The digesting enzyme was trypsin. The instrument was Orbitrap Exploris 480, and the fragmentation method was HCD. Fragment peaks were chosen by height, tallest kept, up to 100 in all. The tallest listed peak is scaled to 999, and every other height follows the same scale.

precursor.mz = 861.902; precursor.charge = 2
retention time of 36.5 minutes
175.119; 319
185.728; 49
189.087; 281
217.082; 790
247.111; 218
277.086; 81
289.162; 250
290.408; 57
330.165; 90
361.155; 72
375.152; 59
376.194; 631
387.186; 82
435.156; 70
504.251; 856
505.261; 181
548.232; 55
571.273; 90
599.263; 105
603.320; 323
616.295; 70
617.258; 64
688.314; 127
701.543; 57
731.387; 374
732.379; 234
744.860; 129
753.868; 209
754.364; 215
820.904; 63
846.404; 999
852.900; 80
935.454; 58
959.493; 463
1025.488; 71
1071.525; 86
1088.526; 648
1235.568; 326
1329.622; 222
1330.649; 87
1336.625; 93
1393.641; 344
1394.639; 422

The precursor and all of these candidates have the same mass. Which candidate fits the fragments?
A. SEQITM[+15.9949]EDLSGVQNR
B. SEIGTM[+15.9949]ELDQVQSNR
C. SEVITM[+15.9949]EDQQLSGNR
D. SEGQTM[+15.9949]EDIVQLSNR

The answer is B.

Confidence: firm
Peaks accounted for: 175.119: y1 | 189.087: a2 | 217.082: b2 | 277.086: int M[+15.9949]E | 289.162: y2 | 330.165: b3 | 376.194: y3 | 387.186: b4 | 435.156: int GTM[+15.9949]E | 504.251: y4 | 571.273: b6-CH4SO | 603.320: y5 | 617.258: b6-H2O | 688.314: y12-H2O++ | 731.387: y6 | 744.860: y13-H2O++ | 753.868: y13++ | 754.364: y13++ iso1 | 846.404: y7 | 852.900: prec-H2O++ | 959.493: y8 | 1088.526: y9 | 1235.568: y10 | 1336.625: y11 | 1393.641: y12 | 1394.639: y12 iso1